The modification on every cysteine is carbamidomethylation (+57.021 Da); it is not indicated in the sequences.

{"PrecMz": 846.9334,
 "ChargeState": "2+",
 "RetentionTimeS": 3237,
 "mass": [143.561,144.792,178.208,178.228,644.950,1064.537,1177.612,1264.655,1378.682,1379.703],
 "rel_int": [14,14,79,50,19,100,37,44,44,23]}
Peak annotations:
* 1064.537 = y9+
* 1177.612 = y10+ +L
* 1264.655 = y11+ +S
* 1378.682 = y12+ +N
Rank 1: VSQNSLGEMTK[+114.0429]LGSK
How sure: low, 50%
Next best: VSQNSLGEMTKLGSK[+114.0429], low, 40%
The peaks do not settle the modification site.
Protein: Kinase D-interacting substrate of 220 kDa (KIDINS220, Q9ULH0); Residues: 881-895; Neutral mass: 1691.852 Da

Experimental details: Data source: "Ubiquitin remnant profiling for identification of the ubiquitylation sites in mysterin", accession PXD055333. The analysed material came from Homo sapiens. The digesting enzyme was trypsin. Acquisition: HCD on Orbitrap Fusion Lumos.